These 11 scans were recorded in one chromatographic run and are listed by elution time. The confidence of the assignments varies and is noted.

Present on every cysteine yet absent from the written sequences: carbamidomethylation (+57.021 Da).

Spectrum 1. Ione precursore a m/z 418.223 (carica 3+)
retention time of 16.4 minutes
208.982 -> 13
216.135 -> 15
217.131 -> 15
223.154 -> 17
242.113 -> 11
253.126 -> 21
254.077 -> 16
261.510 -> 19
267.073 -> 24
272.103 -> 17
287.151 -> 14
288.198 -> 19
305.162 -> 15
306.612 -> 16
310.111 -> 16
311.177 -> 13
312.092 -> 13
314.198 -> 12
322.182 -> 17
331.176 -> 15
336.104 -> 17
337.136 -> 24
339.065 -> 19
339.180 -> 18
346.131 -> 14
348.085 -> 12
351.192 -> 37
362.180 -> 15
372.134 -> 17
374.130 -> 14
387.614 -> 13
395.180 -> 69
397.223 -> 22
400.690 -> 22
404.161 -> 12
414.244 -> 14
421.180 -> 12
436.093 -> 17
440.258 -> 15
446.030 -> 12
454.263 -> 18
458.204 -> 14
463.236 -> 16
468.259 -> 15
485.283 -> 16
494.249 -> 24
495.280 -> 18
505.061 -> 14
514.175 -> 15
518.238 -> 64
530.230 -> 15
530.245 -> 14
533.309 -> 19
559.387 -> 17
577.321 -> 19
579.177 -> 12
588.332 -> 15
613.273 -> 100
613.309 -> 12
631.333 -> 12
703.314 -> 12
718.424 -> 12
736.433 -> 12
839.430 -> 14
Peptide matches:
#1 KVWAHLPNCK: good
Chemical formula: C57H89N17O13S; Precursor neutral mass: 1251.647 Da; Stretches of unproven order: K1-W3, N8-K10
Ions assigned: 421.18 = y3+, 518.24 = y4+, 631.33 = y5+, 839.43 = y7+, 414.24 = b3+, 485.28 = b4+, 404.16 = y3-NH3+, 397.22 = b3-NH3+, 468.26 = b4-NH3+

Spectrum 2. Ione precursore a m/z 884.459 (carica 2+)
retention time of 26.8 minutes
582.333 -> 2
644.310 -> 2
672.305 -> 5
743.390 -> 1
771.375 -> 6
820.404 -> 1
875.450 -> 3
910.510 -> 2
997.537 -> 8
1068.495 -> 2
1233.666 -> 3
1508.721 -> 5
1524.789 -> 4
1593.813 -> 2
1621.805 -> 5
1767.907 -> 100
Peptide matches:
#1 SGVYQHVSGSALGGHAIK: good
Chemical formula: C77H122N24O24; Precursor neutral mass: 1766.903 Da; Stretches of unproven order: S1-V3, Y4-Q5, G9-L12, G13-A16
Ions assigned: 582.33 = y6+, 910.51 = y10+, 997.54 = y11+, 1233.67 = y13+, 1524.79 = y15+, 672.31 = b6+, 771.38 = b7+, 1508.72 = b16+, 1621.81 = b17+, 644.31 = a6+, 1593.81 = a17+, 875.45 = prec-H2O++, 1767.91 = prec+

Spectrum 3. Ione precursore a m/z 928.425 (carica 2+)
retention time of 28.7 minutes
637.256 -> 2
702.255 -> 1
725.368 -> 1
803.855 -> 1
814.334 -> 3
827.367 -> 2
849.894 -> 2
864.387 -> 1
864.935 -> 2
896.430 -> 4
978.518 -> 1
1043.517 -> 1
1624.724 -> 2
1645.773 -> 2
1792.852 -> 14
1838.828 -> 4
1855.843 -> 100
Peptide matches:
#1 SAEM[+15.9949]EHLGIM[+15.9949]GPMVHGK: tentative
Precursor neutral mass: 1854.835 Da
Ions assigned: 725.37 = y7+, 814.33 = b7+, 978.52 = y10-CH4SO+, 637.26 = b6-CH4SO+, 896.43 = prec-CH4SO++, 1855.84 = prec+

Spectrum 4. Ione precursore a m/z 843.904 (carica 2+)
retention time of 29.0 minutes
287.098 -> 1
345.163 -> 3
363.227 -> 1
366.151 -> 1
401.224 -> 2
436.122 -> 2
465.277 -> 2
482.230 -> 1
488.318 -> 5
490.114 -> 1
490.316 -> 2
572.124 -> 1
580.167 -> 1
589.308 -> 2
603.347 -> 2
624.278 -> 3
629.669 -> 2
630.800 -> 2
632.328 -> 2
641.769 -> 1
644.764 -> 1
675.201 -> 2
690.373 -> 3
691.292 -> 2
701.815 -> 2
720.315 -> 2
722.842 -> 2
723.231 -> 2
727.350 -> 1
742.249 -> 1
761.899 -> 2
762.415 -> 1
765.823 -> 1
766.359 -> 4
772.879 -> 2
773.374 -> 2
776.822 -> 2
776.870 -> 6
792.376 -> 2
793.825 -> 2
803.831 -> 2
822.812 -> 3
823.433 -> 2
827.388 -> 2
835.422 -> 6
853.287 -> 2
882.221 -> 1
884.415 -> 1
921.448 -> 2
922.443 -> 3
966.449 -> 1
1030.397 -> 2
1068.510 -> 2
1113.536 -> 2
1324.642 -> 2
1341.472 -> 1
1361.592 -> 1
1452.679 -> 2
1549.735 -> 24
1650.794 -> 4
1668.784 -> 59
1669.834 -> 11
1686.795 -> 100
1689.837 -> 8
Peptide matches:
#1 HPQQQFCASDTVIR: firm
Chemical formula: C71H111N23O23S; Precursor neutral mass: 1685.793 Da; Stretches of unproven order: C7-A8, T11-R14
Ions assigned: 488.32 = y4+, 603.35 = y5+, 690.37 = y6+, 921.45 = y8+, 1068.51 = y9+, 1324.64 = y11+, 1452.68 = y12+, 1549.74 = y13+, 766.36 = b6+, 345.16 = b3-H2O+, 641.77 = b11-H2O++, 691.29 = b12-H2O++, 1686.80 = prec+, 922.44 = y8+ 13C

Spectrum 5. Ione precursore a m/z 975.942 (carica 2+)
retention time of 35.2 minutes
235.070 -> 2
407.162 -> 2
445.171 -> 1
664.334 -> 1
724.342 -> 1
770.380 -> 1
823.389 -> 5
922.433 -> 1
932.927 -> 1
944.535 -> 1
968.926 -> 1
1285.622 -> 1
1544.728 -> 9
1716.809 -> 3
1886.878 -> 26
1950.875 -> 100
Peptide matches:
#1 SM[+15.9949]ATPYAEEYKEQLM[+15.9949]K: good
Chemical formula: C84H131N19O30S2; Precursor neutral mass: 1949.869 Da; Stretches of unproven order: S1-M2, Y6-K11, E12-K16
Ions assigned: 664.33 = y5+, 724.34 = y11++, 1544.73 = y12+, 823.39 = y13++, 1716.81 = y14+, 407.16 = b4+, 1950.88 = prec+

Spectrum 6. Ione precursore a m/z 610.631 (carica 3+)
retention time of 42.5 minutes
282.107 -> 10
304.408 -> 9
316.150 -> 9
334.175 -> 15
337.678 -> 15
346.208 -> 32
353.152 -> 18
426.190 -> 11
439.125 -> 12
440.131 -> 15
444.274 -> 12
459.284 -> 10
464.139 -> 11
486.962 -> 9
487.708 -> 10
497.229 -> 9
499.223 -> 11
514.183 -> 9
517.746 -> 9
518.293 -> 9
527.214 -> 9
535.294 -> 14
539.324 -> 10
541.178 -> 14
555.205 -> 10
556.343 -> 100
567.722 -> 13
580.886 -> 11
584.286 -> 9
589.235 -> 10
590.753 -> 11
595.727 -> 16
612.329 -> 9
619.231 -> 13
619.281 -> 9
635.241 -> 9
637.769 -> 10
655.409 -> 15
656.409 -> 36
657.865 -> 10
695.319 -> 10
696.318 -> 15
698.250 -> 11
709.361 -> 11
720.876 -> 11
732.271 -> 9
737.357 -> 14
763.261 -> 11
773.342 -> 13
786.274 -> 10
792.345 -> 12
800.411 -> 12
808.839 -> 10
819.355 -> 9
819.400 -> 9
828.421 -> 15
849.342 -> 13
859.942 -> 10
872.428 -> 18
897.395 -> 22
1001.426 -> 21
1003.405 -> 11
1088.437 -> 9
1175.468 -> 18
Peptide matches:
#1 SSGSAHPLCYDVPLAQK: firm
Chemical formula: C79H124N22O26S; Precursor neutral mass: 1828.871 Da; Stretches of unproven order: G3-A5, P7-L8, Y10-D11, A15-K17
Ions assigned: 346.21 = y3+, 459.28 = y4+, 556.34 = y5+, 655.41 = y6+, 720.88 = y12++, 828.42 = y15++, 527.21 = b6+, 737.36 = b8+, 897.40 = b9+, 1175.47 = b11+, 637.77 = b12++, 539.32 = y5-NH3+, 819.40 = y15-H2O++, 499.22 = a6+, 709.36 = a8+, 439.13 = int. CYD

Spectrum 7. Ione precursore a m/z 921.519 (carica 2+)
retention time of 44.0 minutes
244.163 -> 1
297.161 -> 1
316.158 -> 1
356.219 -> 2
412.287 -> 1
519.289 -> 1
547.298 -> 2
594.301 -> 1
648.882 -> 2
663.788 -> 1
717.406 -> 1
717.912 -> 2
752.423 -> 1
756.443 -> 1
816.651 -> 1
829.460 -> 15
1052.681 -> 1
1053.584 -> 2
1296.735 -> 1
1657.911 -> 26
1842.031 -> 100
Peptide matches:
#1 AIPGAHPWQVSVQVKPK: good
Chemical formula: C86H136N24O21; Precursor neutral mass: 1841.023 Da; Stretches of unproven order: A1-I2, P3-G4, A5-H6, P7-K15, P16-K17
Ions assigned: 244.16 = y2+, 752.42 = y13++, 1657.91 = y15+, 829.46 = y15++, 547.30 = b6+, 1842.03 = prec+

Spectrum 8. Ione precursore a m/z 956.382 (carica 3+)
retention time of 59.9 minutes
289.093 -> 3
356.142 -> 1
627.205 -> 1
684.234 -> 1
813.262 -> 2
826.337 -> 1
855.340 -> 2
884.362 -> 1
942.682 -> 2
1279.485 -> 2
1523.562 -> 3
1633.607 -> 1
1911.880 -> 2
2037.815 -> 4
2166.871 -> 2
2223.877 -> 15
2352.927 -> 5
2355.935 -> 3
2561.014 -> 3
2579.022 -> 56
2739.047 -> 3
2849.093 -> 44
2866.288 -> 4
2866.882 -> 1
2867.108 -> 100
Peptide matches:
#1 QCPEEGECLLQEDHCGDMFACGPK: good
Chemical formula: C115H175N33O43S5; Precursor neutral mass: 2866.124 Da; Stretches of unproven order: P3-E4, C8-Q11, E12-D13, H14-K24
Ions assigned: 1279.49 = y11+, 1523.56 = y13+, 2037.82 = y17+, 2166.87 = y18+, 2223.88 = y19+, 2352.93 = y20+, 2579.02 = y22+, 2739.05 = y23+, 289.09 = b2+, 1633.61 = y14-H2O+, 2561.01 = y22-H2O+, 627.21 = b5-NH3+, 684.23 = b6-NH3+, 813.26 = b7-NH3+, 2867.11 = prec+, 356.14 = int. PEE

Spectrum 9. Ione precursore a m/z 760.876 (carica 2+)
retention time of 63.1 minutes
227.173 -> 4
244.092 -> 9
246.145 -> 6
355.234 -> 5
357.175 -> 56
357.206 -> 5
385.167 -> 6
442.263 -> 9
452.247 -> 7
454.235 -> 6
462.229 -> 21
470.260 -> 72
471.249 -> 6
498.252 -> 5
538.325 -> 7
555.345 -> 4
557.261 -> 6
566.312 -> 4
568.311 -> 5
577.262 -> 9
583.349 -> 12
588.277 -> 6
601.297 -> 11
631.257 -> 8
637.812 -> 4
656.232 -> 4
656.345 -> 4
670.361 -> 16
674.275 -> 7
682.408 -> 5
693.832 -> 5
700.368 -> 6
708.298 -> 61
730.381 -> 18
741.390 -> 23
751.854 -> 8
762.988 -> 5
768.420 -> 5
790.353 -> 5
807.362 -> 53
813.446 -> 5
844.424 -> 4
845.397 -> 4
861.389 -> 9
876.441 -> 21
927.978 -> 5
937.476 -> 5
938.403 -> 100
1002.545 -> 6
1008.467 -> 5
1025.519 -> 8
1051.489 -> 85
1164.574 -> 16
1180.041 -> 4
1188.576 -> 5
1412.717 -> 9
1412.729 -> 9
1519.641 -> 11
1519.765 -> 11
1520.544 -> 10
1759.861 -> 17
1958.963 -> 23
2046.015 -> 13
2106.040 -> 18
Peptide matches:
#1 IDQLIMVMDSNNK: firm
Chemical formula: C63H109N17O22S2; Precursor neutral mass: 1519.737 Da; Stretches of unproven order: I1-Q3, S10-K13
Ions assigned: 462.23 = y4+, 577.26 = y5+, 708.30 = y6+, 807.36 = y7+, 938.40 = y8+, 1051.49 = y9+, 1164.57 = y10+, 357.18 = b3+, 470.26 = b4+, 583.35 = b5+, 813.45 = b7+, 637.81 = y11-H2O++, 452.25 = b4-H2O+, 566.31 = b5-NH3+, 442.26 = a4+, 555.35 = a5+, 227.17 = int. LI, 244.09 = int. DQ, 355.23 = int. QLI

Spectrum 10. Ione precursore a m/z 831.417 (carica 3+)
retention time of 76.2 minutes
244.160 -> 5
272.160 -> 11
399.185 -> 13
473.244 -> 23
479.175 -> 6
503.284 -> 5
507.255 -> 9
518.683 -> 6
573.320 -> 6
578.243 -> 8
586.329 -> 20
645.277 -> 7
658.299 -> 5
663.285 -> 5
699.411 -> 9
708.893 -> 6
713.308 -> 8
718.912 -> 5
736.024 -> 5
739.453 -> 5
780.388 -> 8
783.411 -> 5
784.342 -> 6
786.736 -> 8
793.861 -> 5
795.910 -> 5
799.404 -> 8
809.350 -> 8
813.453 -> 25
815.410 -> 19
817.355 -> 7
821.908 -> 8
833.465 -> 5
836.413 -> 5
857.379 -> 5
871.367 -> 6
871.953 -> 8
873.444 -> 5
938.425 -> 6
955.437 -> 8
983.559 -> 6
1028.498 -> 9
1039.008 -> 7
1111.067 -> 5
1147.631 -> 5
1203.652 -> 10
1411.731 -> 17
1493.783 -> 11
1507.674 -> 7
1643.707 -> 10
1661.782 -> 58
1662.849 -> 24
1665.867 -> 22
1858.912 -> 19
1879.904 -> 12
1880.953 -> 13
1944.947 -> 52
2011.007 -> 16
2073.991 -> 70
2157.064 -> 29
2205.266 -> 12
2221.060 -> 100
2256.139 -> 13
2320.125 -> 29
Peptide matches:
#1 TAVFESDIAM[+15.9949]HAGYGINILGSGPR: good
Chemical formula: C109H170N30O35S; Precursor neutral mass: 2491.229 Da; Stretches of unproven order: T1-A2, S6-D7, A9-M10, H11-A12, G13-Y14, G15-I16, S21-G22, P23-R24
Ions assigned: 473.24 = y5+, 586.33 = y6+, 699.41 = y7+, 813.45 = y8+, 983.56 = y10+, 1203.65 = y12+, 1411.73 = y14+, 815.41 = y16++, 871.95 = y17++, 1944.95 = y19+, 2073.99 = y20+, 2320.13 = y22+, 272.16 = b3+, 1039.01 = b20++, 2221.06 = b22+, 783.41 = y16-CH4SO++, 1880.95 = y19-CH4SO+, 1028.50 = y20-H2O++, 2157.06 = y21-CH4SO+, 2256.14 = y22-CH4SO+, 479.18 = int. FESD

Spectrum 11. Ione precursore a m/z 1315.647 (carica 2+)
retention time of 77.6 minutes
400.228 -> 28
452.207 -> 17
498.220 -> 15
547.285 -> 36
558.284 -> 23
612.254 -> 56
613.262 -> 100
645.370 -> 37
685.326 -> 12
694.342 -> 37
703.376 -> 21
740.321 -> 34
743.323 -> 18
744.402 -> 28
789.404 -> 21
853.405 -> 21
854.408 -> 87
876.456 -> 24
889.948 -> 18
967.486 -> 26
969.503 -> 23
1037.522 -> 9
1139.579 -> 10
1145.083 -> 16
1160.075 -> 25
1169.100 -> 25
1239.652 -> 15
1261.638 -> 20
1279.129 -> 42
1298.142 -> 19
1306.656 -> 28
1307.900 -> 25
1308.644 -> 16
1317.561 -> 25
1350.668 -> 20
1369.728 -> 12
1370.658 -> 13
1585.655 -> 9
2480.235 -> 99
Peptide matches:
#1 LPSTFVGSSGTQVGSSTAILQGGTTYGG: good
Chemical formula: C113H180N30O42; Precursor neutral mass: 2629.279 Da; Stretches of unproven order: L1-V6, G7-S8, G10-V13, G14-T17, A18-I19, T24-G28
Ions assigned: 498.22 = y5+, 612.25 = y7+, 740.32 = y8+, 853.41 = y9+, 1037.52 = y11+, 645.37 = b6+, 789.40 = b8+, 876.46 = b9+, 1261.64 = b13+, 2480.24 = b26-H2O+, 1306.66 = prec-H2O++

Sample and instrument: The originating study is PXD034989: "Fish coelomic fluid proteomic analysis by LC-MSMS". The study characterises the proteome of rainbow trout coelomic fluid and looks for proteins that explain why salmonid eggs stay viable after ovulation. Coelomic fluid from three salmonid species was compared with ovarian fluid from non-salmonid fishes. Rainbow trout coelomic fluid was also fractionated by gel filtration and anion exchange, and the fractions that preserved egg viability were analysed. Protease for the digest: trypsin. What were the spectra measured on? timsTOF Pro.